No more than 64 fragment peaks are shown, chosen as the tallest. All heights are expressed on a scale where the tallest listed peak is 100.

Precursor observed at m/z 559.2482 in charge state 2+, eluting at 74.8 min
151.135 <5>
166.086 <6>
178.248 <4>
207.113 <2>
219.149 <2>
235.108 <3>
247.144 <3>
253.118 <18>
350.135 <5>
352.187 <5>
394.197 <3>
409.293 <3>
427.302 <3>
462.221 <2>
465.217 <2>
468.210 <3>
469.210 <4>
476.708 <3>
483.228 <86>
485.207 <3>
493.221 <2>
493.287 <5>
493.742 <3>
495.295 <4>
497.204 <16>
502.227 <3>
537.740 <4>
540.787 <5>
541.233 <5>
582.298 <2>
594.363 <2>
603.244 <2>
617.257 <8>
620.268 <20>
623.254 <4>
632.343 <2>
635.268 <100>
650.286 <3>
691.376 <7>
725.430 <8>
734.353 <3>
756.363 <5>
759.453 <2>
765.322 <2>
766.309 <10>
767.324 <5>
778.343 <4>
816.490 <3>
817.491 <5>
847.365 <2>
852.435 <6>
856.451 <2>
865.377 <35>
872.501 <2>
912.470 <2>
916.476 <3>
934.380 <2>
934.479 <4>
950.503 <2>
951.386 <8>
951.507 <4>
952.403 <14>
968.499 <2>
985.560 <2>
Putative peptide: EEYGGVMVSF
Probability correct: 0.99
Mods: none | Elemental formula: C50H72N10O17S | Calculated monoisotopic mass: 1116.4798 Da | Mass error: +1.9 ppm | Intensity explained: 59% | Backbone bonds with an ion: 5 of 9 | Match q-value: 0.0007 | Organism: Homo sapiens | Neutral mass: 1116.482 Da
What each peak is: y1+ = 166.086; y2+ = 253.118; y3+ = 352.187; y4+ = 483.228; y5+ = 582.298; b6+ = 635.268; b7+ = 766.309; b8+ = 865.377; b9+ = 952.403; y2-H2O+ = 235.108; y4-H2O+ = 465.217; b6-H2O+ = 617.257; b8-H2O+ = 847.365; internal EYG = 350.135

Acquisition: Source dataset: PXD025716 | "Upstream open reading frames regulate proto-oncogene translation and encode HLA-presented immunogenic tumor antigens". Sample from Homo sapiens. Sample conditions: material: CD34-enriched hematopoietic progenitor cells from mobilized blood; clinical group: benign (no hematological malignancy); extract: HLA class I peptides (W6/32 immunoaffinity); method: nano-LC-MS/MS, Orbitrap Fusion Lumos, CID, positive. No enzymatic digestion preceded the measurement of these peptides. Fragmentation mode: CID.